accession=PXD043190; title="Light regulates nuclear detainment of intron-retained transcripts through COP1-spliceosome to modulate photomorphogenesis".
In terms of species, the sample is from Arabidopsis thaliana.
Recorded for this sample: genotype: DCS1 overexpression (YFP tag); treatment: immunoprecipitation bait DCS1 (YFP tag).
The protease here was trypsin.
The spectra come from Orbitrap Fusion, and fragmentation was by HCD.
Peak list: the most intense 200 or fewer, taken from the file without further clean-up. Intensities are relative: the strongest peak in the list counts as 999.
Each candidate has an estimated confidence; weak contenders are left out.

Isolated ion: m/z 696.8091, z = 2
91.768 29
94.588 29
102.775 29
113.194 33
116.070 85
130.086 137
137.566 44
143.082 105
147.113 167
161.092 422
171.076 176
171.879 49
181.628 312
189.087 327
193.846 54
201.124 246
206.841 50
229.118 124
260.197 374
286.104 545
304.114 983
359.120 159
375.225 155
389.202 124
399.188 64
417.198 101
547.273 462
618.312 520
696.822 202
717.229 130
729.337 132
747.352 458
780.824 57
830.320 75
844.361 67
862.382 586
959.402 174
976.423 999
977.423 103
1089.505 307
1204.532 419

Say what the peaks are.
mz,ion
147.113,y1 +K
260.197,y2 +I
375.225,y3 +D
547.273,y5 +GD
618.312,y6 +A
747.352,y7 +E
862.382,y8 +D
976.423,y9 +N
1089.505,y10 +L
1204.532,y11 +D
189.087,b2 +TS
304.114,b3 +D
417.198,b4 +L
130.086,y1-NH3
729.337,y7-H2O
844.361,y8-H2O
959.402,y9-NH3
171.076,b2-H2O
286.104,b3-H2O
399.188,b4-H2O
161.092,a2
389.202,a4
201.124,internal DL-CO
229.118,internal DL
359.120,internal NDE
977.423,y9 isotope

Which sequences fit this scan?
TSDLNDEAGDDIK
Posterior probability: 99%
Competing matches: none in contention

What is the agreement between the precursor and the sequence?
The calculated value is m/z 696.8099, and the resulting error is -1.1 ppm.

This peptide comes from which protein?
14-3-3-like protein GF14 upsilon (GRF5, P42645), residues 237 to 249 (not unique: other genes encoding it, 1).